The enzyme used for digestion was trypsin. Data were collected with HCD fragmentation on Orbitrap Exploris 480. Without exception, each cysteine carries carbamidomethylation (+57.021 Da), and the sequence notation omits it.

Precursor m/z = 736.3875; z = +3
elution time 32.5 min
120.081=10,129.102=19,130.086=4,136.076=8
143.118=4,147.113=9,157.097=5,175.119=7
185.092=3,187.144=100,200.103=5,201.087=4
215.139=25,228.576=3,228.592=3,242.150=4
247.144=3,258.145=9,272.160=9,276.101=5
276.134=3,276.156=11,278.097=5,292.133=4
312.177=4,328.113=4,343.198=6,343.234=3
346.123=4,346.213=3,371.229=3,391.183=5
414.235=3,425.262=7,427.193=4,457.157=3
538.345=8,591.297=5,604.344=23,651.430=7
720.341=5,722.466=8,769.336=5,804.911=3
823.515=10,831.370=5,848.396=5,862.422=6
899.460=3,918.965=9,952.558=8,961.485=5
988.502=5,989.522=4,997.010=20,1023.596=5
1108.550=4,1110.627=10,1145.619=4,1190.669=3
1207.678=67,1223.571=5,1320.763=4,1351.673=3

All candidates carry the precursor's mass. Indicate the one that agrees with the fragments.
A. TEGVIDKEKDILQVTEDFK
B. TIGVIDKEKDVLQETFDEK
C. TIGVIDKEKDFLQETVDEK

TIGVIDKEKDFLQETVDEK, labeled C.

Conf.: 0.99
Fragment ions:
m/z 120.081: immonium F
m/z 129.102: y1-H2O
m/z 130.086: y1-NH3
m/z 147.113: y1
m/z 157.097: internal-GV
m/z 187.144: a2
m/z 215.139: b2
m/z 242.150: internal-LQ
m/z 258.145: y2-H2O
m/z 272.160: b3
m/z 276.156: y2
m/z 343.234: a4
m/z 371.229: b4
m/z 391.183: y3
m/z 591.297: y5
m/z 720.341: y6
m/z 804.911: y13^2+
m/z 831.370: y7-NH3
m/z 848.396: y7
m/z 862.422: y14^2+
m/z 918.965: y15^2+
m/z 961.485: y8
m/z 988.502: y17-NH3^2+
m/z 997.010: y17^2+
m/z 1108.550: y9
m/z 1223.571: y10
m/z 1351.673: y11